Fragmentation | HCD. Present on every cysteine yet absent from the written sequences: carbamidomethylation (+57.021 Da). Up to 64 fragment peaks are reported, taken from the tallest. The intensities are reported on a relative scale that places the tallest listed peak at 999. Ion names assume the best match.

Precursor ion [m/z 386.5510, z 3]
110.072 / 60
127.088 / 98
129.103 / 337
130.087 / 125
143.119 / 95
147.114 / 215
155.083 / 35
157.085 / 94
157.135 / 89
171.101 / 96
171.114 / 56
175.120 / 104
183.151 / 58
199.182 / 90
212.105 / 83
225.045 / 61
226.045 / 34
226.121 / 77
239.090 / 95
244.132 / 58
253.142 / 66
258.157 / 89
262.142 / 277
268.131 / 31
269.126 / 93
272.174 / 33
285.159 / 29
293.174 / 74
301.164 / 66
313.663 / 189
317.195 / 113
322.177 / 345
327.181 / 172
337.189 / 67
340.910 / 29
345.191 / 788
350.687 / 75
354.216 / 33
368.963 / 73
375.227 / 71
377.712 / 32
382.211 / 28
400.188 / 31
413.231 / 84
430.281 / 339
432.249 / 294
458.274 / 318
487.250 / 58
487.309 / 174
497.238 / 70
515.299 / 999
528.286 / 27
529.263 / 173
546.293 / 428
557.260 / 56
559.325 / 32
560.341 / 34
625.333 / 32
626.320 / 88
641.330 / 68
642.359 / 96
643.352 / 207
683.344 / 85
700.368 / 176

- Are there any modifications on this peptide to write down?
  No, none to report.

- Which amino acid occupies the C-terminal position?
  That is lysine (K).

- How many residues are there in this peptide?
  11 amino acid residues.

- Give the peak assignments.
  127.088 is GP-CO internal; 129.103 is y_1-H2O; 130.087 is y_1-NH3; 143.119 is LG-CO internal; 147.114 is y_1; 155.083 is GP internal; 171.114 is LG internal; 212.105 is PN internal; 244.132 is y_2-H2O; 258.157 is b_2; 262.142 is y_2; 269.126 is GPN internal; 285.159 is NGL internal; 313.663 is y_6-NH3(2+); 317.195 is a_3; 322.177 is y_6(2+); 327.181 is b_3-H2O; 345.191 is b_3; 350.687 is y_7(2+); 375.227 is y_3; 382.211 is LGPN internal; 400.188 is NGLD internal; 430.281 is a_4; 432.249 is y_4; 458.274 is b_4; 497.238 is PNGLD internal; 515.299 is b_5; 528.286 is y_5-H2O; 529.263 is y_5-NH3; 546.293 is y_5; 625.333 is y_6-H2O; 626.320 is y_6-NH3; 643.352 is y_6; 683.344 is y_7-NH3; 700.368 is y_7

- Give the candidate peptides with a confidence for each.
  1. RTSLGPNGLDK - 99%

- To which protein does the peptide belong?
  T-complex protein 1 subunit epsilon (CCT5, P48643), residues 49 to 59.

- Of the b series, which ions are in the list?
  b2, b3, b4 and b5.

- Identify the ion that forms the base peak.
  Assignment for m/z 515.299: b_5, i.e. the first 5 residues (RTSLG), charge 1+.